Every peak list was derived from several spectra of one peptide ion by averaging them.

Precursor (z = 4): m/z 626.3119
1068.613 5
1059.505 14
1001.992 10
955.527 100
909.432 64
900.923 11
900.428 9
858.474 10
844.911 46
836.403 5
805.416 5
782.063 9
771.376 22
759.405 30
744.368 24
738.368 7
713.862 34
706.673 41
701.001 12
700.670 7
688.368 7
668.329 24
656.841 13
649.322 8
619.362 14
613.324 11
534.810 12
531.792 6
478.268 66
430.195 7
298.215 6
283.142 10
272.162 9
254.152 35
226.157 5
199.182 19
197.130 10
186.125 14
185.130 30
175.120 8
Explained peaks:
  175.120 y1
  186.125 internal GK
  254.152 b3-H2O
  272.162 b3
  430.195 internal DGKE
  531.792 y9 2+
  613.324 y10 2+
  619.362 y5
  649.322 y16 3+
  656.841 y11 2+
  668.329 y17 3+
  706.673 y18 3+
  713.862 y12 2+
  744.368 y19 3+
  782.063 y20 3+
  836.403 y14-NH3 2+
  844.911 y14 2+
  900.428 y15-H2O 2+
  900.923 y15-NH3 2+
  909.432 y15 2+
  1001.992 y17 2+
  1059.505 y18 2+
Candidates:
#1 GTLIDGKEFDNSYTRGEPLSFR (confidence 99%)
PTMs: none; Monoisotopic mass: 2501.2187 Da; Explained intensity: 53%; Bond coverage: 13 of 21; From protein: FKBP-type peptidyl-prolyl cis-trans isomerase FkpA (fkpA, P45523); Organism: Escherichia coli

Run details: Source organism: Escherichia coli. Tandem mass spectra were obtained by HCD.